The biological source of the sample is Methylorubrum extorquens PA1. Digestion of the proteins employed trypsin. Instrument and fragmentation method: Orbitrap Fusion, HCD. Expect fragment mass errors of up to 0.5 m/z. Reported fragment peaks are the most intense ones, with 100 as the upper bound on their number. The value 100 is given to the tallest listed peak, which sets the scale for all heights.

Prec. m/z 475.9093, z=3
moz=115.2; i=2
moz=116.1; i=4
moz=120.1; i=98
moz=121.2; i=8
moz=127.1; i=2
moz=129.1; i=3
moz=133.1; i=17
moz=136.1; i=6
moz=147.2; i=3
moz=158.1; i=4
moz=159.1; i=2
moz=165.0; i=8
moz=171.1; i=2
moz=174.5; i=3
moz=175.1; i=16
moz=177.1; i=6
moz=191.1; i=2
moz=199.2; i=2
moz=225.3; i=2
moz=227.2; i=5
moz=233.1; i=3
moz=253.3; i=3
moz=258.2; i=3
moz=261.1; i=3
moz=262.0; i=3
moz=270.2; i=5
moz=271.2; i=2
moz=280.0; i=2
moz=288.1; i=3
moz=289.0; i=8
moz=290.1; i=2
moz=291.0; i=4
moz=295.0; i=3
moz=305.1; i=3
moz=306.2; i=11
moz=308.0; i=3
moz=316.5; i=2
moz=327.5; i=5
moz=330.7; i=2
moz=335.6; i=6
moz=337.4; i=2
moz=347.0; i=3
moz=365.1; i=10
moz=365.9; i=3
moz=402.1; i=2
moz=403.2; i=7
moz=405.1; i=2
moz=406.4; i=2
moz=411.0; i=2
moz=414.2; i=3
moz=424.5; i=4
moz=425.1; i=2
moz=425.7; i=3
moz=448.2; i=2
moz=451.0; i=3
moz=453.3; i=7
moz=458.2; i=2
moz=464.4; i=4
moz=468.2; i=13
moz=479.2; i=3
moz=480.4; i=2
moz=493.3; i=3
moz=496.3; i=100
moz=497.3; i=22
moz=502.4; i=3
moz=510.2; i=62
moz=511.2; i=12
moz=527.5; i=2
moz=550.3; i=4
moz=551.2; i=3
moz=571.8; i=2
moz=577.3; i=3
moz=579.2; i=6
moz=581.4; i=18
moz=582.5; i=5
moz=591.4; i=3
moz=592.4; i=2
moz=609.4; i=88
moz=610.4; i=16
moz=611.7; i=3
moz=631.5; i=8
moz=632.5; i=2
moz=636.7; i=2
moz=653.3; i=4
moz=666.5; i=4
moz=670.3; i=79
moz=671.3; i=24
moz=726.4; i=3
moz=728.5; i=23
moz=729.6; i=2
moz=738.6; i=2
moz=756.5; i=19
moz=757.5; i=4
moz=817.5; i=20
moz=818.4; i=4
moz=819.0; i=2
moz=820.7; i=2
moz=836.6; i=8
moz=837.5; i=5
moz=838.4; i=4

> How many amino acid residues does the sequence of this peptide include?
Length: 11 residues.

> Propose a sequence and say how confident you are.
{"RLPELFC(cam)GFMR": "99%"}

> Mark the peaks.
{"immonium F": 120.1, "a1": 129.1, "y1": 175.1, "b2": 270.2, "y2": 306.2, "y3": 453.3, "a4": 468.2, "b4": 496.3, "b4 M+1": 497.3, "y4": 510.2, "y4 M+1": 511.2, "b5": 609.4, "b5 M+1": 610.4, "y5": 670.3, "y5 M+1": 671.3, "a6": 728.5, "b6": 756.5, "b6 M+1": 757.5, "y6": 817.5, "y6 M+1": 818.4}